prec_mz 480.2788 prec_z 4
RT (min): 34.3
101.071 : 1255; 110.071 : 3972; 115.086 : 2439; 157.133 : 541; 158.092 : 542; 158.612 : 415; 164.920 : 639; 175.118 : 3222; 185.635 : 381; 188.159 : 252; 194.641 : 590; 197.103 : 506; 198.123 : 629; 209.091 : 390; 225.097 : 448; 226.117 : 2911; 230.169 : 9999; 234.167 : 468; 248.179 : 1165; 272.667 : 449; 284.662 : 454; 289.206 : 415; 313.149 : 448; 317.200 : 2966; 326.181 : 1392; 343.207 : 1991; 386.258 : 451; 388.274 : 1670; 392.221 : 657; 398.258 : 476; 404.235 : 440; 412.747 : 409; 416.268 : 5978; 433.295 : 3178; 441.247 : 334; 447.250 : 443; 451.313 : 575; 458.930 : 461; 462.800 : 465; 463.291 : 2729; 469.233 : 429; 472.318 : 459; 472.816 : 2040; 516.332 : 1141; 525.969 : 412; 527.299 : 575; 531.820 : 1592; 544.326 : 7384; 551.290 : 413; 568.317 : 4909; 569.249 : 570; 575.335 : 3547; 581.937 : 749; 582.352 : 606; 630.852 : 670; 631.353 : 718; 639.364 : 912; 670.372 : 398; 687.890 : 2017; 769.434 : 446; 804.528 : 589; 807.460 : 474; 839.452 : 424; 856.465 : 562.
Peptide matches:
* (+229.16)-SVQPQSHK(+229.16)PQPAR | 0.99
Mods: a TMT 6/10/11-plex tag on the N-terminus and a TMT 6/10/11-plex tag on K8
Molecular formula: C78[13C]8H142N24[15N]2O23
Matched intensity: 77%
Cleavages seen: 10 of 12
Protein: La-related protein 1 (Larp1, Q6ZQ58)
Residues: 159-171
Taxon: Mus musculus
Observed mass: 1917.086 Da
Order not fixed by the main ion series: P9-Q10, P11-A12
Fragment matches: 101.071 Imm-Q; 110.071 Imm-H; 158.092 y1-NH3; 175.118 y1; 197.103 internal SH-CO; 198.123 internal QP-CO; 225.097 internal SH; 226.117 internal QP; 230.169 intact tag; 284.662 y5++; 289.206 a1; 313.149 internal PQS; 317.200 b1; 326.181 y3-NH3; 343.207 y3; 388.274 a2; 398.258 b2-H2O; 416.268 b2; 458.930 y10+++; 463.291 y6++; 516.332 a3; 525.969 b10+++; 527.299 b3-NH3; 531.820 y7++; 544.326 b3; 551.290 y5-NH3; 568.317 y5; 575.335 y8++; 582.352 internal SHK(+229.16); 630.852 y9-NH3++; 631.353 y9-NH3++ isotope; 639.364 y9++; 687.890 y10++; 769.434 b5; 807.460 internal PQSHK(+229.16); 856.465 b6

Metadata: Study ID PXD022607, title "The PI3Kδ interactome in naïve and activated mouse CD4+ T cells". Source species: Mus musculus. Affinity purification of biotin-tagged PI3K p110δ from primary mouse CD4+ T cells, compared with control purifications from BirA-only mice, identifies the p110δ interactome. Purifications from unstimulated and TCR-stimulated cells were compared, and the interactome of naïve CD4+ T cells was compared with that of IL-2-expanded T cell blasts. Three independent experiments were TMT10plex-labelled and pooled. Streptavidin pull-down of p110δ-AviTag or control from lysates; in-gel trypsin digestion; TMT10plex labelling; high-pH reversed-phase fractionation; nLC-MS/MS on Q Exactive Plus with HCD. The proteins underwent trypsin digestion. Acquisition details: instrument Q Exactive Plus, fragmentation HCD.